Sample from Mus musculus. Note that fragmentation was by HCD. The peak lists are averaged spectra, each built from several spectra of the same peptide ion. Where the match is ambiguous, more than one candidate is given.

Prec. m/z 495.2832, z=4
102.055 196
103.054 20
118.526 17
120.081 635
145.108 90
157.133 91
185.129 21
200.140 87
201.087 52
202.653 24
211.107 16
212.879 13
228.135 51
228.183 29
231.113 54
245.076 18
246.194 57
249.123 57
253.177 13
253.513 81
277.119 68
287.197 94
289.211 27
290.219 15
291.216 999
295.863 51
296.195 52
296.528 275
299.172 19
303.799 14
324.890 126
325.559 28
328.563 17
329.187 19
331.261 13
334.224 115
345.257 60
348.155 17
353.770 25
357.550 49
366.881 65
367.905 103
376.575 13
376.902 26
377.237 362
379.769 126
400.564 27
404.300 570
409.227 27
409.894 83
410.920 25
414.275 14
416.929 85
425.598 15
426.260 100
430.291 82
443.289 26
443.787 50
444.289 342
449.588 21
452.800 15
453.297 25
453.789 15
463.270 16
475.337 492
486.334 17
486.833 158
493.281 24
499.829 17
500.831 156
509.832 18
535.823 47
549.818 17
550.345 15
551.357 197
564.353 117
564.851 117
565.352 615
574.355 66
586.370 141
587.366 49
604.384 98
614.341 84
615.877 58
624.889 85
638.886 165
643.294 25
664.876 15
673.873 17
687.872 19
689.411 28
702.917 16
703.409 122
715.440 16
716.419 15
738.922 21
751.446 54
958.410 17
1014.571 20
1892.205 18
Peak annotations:
102.055: Imm-E
120.081: Imm-F
145.108: tag ion
157.133: int. AL-CO
185.129: int. AL
201.087: int. EA
202.653: y_2^2
249.123: int. EF-CO
277.119: int. EF
291.216: y_1
329.187: b_4^3
345.257: b_2^2
348.155: int. FEA
366.881: b_5^3
379.769: b_3-H3PO4^2
404.300: y_2
409.894: b_6^3
444.289: b_4-H3PO4^2
475.337: y_3
493.281: b_4^2
500.831: b_5-H3PO4^2
549.818: b_5^2
565.352: b_6-H3PO4^2
586.370: y_4-H2O
587.366: y_4-H2O M+1
604.384: y_4
614.341: b_6^2
638.886: b_7-H3PO4^2
687.872: b_7^2
703.409: b_8-H3PO4^2
738.922: b_9-H3PO4^2
751.446: y_5
Possible identities: {"[+144.1021]-K[+144.1021]K[+144.1021]S[+79.9663]ELEFEALK[+144.1021]": "99%"}
Chemical formula: C76[13C]12H149N18[15N]4O26P | Protein: WD repeat-containing protein 44 (Wdr44, Q6NVE8) | Residues: 262-272 | Species: Mus musculus